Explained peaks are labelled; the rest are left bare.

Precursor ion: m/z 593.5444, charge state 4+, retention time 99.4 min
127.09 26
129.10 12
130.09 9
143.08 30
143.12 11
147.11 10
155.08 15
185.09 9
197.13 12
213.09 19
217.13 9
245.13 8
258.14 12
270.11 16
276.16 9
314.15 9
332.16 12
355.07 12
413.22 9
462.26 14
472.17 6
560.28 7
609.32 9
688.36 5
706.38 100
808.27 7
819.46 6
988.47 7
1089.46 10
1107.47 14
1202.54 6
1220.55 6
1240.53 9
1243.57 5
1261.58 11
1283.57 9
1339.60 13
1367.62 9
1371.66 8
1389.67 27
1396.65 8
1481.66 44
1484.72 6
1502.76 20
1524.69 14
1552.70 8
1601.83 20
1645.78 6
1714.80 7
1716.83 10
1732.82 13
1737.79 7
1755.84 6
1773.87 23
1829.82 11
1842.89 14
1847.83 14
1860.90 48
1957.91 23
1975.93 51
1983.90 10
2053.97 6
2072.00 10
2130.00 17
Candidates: no peptide assigned

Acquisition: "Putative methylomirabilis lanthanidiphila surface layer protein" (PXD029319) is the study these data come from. Species: Candidatus Methylomirabilis lanthanidiphila. The study asks what gives Methylomirabilis lanthanidiphila its polygonal cell shape and identifies its surface layer (S-layer) protein. S-layer patches were enriched from an anaerobic methane-oxidizing bioreactor enrichment culture by SDS boiling and ultracentrifugation, then digested in solution and analysed by shotgun proteomics, including a check for glycosylation. Sample details: material: enriched S-layer patches from bioreactor enrichment culture; medium: nitrite mineral medium with methane; extract: S-layer enrichment (SDS boiling, ultracentrifugation). Digestion of the proteins employed trypsin. The peptides were measured on Q Exactive.